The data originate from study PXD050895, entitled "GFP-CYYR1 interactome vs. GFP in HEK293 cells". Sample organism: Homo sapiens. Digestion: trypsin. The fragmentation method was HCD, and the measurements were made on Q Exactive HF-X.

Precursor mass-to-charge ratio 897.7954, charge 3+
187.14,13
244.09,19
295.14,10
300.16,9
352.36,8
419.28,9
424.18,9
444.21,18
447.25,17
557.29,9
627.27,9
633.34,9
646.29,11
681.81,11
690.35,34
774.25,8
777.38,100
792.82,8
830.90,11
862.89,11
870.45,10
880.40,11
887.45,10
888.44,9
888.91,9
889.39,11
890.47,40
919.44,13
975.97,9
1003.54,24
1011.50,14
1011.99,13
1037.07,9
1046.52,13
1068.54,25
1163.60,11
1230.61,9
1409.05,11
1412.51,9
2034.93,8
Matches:
- SLQDIIAILGM[+15.9949]DELSEEDKLTVSR	90%
Elemental formula: C114H195N29O43S
Error: -1.5 ppm
Share of listed intensity explained: 13%
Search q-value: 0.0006
Species: Homo sapiens
Neutral mass: 2690.364 Da
Order taken from the database: S1-D4, A7-I8, G10-R24
Assignments: 444.21: b_4, 557.29: b_5, 830.90: y_15-CH4SO++, 862.89: y_15++, 919.44: y_16++, 1011.50: y_18++